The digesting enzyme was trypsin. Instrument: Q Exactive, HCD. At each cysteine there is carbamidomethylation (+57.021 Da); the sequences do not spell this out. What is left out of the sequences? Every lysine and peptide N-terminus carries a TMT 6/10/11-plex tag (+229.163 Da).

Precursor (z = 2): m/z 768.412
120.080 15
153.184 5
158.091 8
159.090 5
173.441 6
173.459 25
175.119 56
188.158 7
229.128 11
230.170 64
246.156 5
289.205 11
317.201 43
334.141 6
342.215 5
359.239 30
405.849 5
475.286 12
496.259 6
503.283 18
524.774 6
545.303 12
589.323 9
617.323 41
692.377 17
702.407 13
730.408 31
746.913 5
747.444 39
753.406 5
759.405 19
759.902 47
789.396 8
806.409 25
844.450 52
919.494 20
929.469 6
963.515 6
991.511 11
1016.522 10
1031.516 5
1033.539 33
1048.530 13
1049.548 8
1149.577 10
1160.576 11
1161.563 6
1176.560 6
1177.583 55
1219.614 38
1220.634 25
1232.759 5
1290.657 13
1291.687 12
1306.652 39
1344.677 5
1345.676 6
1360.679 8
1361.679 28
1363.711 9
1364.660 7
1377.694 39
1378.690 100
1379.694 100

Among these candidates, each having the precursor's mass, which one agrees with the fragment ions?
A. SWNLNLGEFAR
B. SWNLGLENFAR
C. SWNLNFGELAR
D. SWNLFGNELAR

SWNLNFGELAR, listed as C. Count the b and y ions that match: 14 for A, 12 for B, 18 for C and 15 for D.

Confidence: 99%
Peak assignments:
- cleaved tag, 230.170
- y1, 175.119
- b8, 1177.583
- b5, 844.450
- p-NH3++, 759.902
- b1, 317.201
- b3, 617.323
- y10, 1219.614
- y9, 1033.539
- b4, 730.408
- y3, 359.239
- y7, 806.409
- y8, 919.494
- p-H2O++, 759.405
- b2, 503.283
- y6, 692.377
- F immonium, 120.080
- b9, 1290.657
- a4, 702.407
- b7, 1048.530
- a2, 475.286
- y5, 545.303
- y2-NH3, 229.128
- b6, 991.511
- a1, 289.205
- y9-NH3, 1016.522
- a3, 589.323
- y7-NH3, 789.396
- y1-NH3, 158.091
- FGE internal, 334.141
- b10-NH3 isotope, 1345.676
- W immonium, 159.090
- y3-NH3, 342.215
- b10-NH3, 1344.677
- y2, 246.156
- b7-NH3, 1031.516